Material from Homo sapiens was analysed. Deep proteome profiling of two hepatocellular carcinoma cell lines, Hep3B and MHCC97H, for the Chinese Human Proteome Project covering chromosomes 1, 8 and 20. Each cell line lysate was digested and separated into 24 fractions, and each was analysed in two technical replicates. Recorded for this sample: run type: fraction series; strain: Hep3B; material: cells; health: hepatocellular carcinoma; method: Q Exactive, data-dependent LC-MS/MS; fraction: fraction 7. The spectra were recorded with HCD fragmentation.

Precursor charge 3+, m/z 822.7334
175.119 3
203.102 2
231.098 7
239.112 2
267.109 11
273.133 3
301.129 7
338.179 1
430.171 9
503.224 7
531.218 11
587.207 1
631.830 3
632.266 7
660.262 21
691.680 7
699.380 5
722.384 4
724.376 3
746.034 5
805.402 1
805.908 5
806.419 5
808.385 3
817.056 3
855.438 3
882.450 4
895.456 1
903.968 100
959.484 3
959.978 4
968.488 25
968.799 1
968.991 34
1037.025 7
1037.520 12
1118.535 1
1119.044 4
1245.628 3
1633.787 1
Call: TEYHEPVYANPFYRPTTPQR (confidence 0.99)
Theoretical neutral mass: 2465.1764 Da | Precursor error: +0.8 ppm | Matched intensity: 92% | Bonds covered: 10 of 19 | Measured neutral mass: 2465.178 Da | Order not fixed by the main ion series: T1-E2, A9-N10, P11-R14, P15-Q19
Labelled peaks:
175.119  y1
699.380  y6
631.830  y10^2
724.376  y12^2
805.908  y13^2
855.438  y14^2
903.968  y15^2
968.488  y16^2
1037.025  y17^2
691.680  y17^3
1118.535  y18^2
746.034  y18^3
231.098  b2
531.218  b4
660.262  b5
1245.628  y10-NH3
895.456  y15-NH3^2
959.484  y16-H2O^2
959.978  y16-NH3^2
203.102  a2
503.224  a4
632.266  a5
817.056  parent-NH3^3
239.112  internal HE-CO
267.109  internal HE
273.133  internal YH-CO
301.129  internal YH
430.171  internal EYH
968.991  y16^2 isotope
1037.520  y17^2 isotope